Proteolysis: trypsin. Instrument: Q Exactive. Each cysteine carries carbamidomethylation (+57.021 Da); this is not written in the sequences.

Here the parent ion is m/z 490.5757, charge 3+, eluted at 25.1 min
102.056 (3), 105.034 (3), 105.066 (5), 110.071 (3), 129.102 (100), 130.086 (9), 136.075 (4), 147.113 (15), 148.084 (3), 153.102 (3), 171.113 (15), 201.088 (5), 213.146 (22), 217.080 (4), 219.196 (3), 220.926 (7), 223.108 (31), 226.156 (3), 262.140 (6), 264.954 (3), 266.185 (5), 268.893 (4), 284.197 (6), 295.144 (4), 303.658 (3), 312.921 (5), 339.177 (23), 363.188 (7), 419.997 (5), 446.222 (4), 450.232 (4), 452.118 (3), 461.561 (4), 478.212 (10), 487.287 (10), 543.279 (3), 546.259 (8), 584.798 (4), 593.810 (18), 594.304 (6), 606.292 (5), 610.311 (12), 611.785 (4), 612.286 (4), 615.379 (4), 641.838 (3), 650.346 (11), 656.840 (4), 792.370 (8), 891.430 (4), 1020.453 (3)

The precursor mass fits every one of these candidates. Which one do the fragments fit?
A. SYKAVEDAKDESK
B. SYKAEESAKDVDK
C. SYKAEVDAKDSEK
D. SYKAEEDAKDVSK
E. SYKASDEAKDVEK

Result: C, SYKAEVDAKDSEK.

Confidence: near certain, 99%
Explained peaks: 102.056 -> immonium E, 129.102 -> y1-H2O, 130.086 -> y1-NH3, 136.075 -> immonium Y, 147.113 -> y1, 223.108 -> a2, 295.144 -> y5-NH3 2+, 303.658 -> y5 2+, 339.177 -> y6 2+, 363.188 -> y3, 446.222 -> y8 2+, 450.232 -> b4, 461.561 -> y12 3+, 478.212 -> y4, 546.259 -> y10 2+, 610.311 -> y11 2+, 792.370 -> y7, 891.430 -> y8